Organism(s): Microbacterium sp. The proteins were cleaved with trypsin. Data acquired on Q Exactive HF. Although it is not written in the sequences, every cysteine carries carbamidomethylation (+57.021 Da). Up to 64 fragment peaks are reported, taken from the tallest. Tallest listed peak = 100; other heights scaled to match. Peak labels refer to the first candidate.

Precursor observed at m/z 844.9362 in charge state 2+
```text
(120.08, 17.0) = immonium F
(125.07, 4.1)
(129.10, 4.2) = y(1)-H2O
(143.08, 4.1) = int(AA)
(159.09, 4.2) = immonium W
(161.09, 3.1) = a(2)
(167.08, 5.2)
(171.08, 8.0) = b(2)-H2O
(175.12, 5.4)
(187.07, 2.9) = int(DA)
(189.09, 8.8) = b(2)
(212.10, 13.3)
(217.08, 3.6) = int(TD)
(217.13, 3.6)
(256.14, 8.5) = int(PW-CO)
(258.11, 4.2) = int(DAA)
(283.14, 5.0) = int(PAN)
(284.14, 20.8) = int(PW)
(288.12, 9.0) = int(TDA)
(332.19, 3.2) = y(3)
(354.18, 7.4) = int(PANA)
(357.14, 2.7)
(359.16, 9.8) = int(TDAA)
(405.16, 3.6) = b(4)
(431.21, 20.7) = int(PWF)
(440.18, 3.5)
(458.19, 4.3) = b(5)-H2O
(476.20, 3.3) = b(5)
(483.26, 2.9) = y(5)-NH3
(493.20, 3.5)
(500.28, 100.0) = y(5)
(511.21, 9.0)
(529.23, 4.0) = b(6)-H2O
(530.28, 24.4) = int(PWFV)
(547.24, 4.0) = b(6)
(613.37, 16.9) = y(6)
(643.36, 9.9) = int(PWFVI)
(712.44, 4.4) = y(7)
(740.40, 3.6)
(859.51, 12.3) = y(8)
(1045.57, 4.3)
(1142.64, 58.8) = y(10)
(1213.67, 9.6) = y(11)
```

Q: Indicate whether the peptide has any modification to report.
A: No, none to report.

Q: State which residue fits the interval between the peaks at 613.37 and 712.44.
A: Peak-to-peak difference 99.07; matches valine (V), residue mass 99.07.

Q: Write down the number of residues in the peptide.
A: The peptide is 16 residues long.

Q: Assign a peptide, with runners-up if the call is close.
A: TSTDAAPWFVIPANAK
ID confidence: 0.99

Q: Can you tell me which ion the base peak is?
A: For m/z 500.28, the assignment is y(5): the last 5 residues (PANAK), charge 1+.